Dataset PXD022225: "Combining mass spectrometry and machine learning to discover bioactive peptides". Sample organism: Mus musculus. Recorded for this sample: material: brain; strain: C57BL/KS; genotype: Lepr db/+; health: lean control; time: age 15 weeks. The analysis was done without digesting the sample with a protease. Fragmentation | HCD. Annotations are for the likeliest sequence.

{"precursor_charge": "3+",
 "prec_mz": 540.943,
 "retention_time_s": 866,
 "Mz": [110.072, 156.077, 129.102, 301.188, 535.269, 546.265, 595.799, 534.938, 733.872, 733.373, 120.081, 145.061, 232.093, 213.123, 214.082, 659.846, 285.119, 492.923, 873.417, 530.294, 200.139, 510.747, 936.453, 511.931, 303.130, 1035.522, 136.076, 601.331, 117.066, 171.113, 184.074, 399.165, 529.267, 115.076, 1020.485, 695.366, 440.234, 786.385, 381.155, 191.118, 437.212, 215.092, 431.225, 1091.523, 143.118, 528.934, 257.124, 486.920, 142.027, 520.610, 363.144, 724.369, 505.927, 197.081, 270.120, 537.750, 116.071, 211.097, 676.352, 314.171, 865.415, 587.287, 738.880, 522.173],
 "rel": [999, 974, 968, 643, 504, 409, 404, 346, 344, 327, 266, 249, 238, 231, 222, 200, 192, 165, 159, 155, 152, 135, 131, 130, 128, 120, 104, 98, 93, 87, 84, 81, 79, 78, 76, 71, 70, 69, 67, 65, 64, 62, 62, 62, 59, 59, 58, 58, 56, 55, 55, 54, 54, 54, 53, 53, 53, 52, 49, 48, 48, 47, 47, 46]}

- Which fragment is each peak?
  * 156.08 = y1
* 270.12 = y2
* 786.39 = y7
* 873.42 = y8
* 437.21 = y8^2
* 1020.49 = y9
* 510.75 = y9^2
* 1091.52 = y10
* 546.27 = y10^2
* 595.80 = y11^2
* 659.85 = y12^2
* 695.37 = y13^2
* 738.88 = y14^2
* 492.92 = y14^3
* 511.93 = y15^3
* 145.06 = b2
* 232.09 = b3
* 303.13 = b4
* 431.23 = b5
* 530.29 = b6
* 601.33 = b7
* 676.35 = b14^2
* 733.37 = b15^2
* 537.75 = y10-NH3^2
* 587.29 = y11-NH3^2
* 214.08 = b3-H2O
* 285.12 = b4-H2O
* 724.37 = b15-H2O^2
* 117.07 = a2
* 534.94 = p-H2O^3
* 535.27 = p-NH3^3
* 143.12 = internal-VA-CO
* 171.11 = internal-VA
* 200.14 = internal-AK
* 110.07 = Imm-H
* 120.08 = Imm-F
* 733.87 = b15^2 isotope

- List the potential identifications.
  SGSAKVAFSATRSTNH
How sure: 0.99